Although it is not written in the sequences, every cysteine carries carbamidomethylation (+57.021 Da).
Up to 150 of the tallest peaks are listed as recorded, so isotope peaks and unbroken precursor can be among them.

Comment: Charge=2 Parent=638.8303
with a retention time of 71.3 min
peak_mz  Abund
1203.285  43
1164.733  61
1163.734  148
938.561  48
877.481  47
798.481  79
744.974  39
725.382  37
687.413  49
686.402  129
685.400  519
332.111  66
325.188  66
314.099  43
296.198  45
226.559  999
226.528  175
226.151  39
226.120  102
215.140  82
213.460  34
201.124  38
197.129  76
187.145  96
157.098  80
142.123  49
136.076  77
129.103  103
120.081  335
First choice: ESDFLPNLVSR - 90%
Mods: none | Bond coverage: 3 of 10 | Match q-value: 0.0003 | Source protein: ARM repeat-containing protein (FOMPIDRAFT_148769, S8FBW6) | Position in protein: 1400-1410 | Neutral mass: 1275.646 Da
Ion assignments:
685.400	y6
120.081	F immonium
686.402	y6 isotope
798.481	y7
332.111	b3
325.188	internal LPN
314.099	b3-H2O

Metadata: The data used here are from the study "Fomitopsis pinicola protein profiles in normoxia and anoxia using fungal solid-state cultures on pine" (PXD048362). This one is from Fomitopsis pinicola. Proteins were digested with trypsin. Acquired on Orbitrap Exploris 480.